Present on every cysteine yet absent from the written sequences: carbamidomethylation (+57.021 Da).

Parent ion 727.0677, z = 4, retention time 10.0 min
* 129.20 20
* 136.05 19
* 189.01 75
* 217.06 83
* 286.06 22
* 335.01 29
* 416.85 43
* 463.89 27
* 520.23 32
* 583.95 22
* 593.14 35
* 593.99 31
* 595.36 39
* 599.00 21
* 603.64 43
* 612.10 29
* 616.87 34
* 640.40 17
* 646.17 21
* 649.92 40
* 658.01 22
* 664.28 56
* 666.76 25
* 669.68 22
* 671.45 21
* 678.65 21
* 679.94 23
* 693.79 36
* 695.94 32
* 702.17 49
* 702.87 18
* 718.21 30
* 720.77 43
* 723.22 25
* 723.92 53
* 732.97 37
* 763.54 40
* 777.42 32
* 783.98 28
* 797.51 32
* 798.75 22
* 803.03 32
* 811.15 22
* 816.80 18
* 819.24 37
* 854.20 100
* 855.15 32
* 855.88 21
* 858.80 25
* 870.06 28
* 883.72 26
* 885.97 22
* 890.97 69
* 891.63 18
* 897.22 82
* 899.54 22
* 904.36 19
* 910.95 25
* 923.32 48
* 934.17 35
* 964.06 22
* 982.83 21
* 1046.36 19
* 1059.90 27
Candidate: SEESPEKHDTADNLEDKNSDAEESTK - 99%
Mods: none | Calculated monoisotopic mass: 2904.2381 Da | Precursor mass error: +1.2 ppm | Matched intensity: 32% | Residues the ladder does not order: S1-E2, S4-K7, H8-D9, A11-N13, E15-D16, K17-D20, S24-K26
Assignments:
854.20 y23^3+
217.06 b2
897.22 y24^3+
189.01 a2
664.28 y6
720.77 b13^2+
593.14 y5
934.17 y17^2+
520.23 b9^2+
777.42 b14^2+
335.01 y3
1059.90 y19^2+
883.72 y16^2+
899.54 b16^2+

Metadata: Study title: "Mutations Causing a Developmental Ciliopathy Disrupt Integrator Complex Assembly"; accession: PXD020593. The study's record names Drosophila melanogaster and Homo sapiens. Sample conditions: strain: S2. Proteolytic enzyme: trypsin. Analysis was carried out on Orbitrap Fusion. MS2 resolution: low (0.5 m/z tolerance).